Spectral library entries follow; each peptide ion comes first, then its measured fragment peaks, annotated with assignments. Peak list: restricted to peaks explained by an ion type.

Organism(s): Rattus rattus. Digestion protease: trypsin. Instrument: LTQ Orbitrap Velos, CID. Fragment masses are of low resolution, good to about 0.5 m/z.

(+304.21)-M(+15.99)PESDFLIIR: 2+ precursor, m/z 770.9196
452.3 397 b1
453.3 42 b1 13C
661.5 411 y5
662.6 134 y5 13C
863.6 107 y7
864.6 44 y7 13C
880.5 187 b5
881.6 40 b5 13C
1089.7 999 y9
1090.7 512 y9 13C
1236.6 213 b8-NH3
1237.7 111 b8-NH3 13C
1253.8 35 b8
1366.8 27 b9
Confidence: high